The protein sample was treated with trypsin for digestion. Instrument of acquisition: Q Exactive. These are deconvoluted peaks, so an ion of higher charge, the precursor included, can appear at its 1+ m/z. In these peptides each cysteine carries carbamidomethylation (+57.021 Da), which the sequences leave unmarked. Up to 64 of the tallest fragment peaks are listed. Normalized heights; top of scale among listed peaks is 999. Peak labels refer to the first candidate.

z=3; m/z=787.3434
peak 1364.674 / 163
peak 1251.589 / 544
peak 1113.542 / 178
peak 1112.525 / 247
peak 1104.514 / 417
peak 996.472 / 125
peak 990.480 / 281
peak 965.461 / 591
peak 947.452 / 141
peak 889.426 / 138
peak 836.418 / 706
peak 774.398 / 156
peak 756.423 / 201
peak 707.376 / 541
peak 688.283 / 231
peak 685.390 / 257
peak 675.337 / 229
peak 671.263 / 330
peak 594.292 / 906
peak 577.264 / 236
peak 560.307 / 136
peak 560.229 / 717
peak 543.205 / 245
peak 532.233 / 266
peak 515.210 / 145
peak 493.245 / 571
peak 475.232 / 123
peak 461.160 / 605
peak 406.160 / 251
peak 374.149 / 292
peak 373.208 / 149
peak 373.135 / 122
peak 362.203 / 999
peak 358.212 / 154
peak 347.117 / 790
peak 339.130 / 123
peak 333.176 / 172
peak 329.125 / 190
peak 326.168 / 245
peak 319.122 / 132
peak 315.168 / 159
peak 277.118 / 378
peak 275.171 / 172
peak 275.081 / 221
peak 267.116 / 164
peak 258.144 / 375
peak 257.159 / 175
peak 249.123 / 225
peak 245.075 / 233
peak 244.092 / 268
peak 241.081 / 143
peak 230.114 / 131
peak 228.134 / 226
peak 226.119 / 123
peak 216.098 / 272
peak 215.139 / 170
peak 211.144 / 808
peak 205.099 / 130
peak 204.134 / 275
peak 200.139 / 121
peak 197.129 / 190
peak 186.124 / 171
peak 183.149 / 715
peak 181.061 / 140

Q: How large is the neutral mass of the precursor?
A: That works out to 2359.008 Da: (m/z − 1.00728) × 3.

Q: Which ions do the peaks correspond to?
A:
m/z 275.171: y2 +QK
m/z 362.203: y3 +S
m/z 493.245: y4 +M
m/z 594.292: y5 +T
m/z 707.376: y6 +L
m/z 836.418: y7 +E
m/z 965.461: y8 +E
m/z 1112.525: y9 +F
m/z 347.117: b2 +WC
m/z 461.160: b3 +N
m/z 560.229: b4 +V
m/z 688.283: b5 +Q
m/z 257.159: y2-H2O
m/z 258.144: y2-NH3
m/z 475.232: y4-H2O
m/z 577.264: y5-NH3
m/z 947.452: y8-H2O
m/z 543.205: b4-NH3
m/z 671.263: b5-NH3
m/z 319.122: a2
m/z 532.233: a4
m/z 197.129: internal-LT-H2O
m/z 200.139: internal-VQ-CO
m/z 215.139: internal-LT
m/z 216.098: internal-QS
m/z 228.134: internal-VQ
m/z 230.114: internal-TQ
m/z 244.092: internal-QD
m/z 245.075: internal-DE
m/z 249.123: internal-EF-CO
m/z 275.081: internal-CN
m/z 277.118: internal-EF
m/z 315.168: internal-VQS
m/z 373.135: internal-QDE
m/z 374.149: internal-CNV
m/z 406.160: internal-EFE

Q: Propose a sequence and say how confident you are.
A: WCNVQSTQDEFEELTMSQK
Certainty: 99%

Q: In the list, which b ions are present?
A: b2, b3, b4 and b5.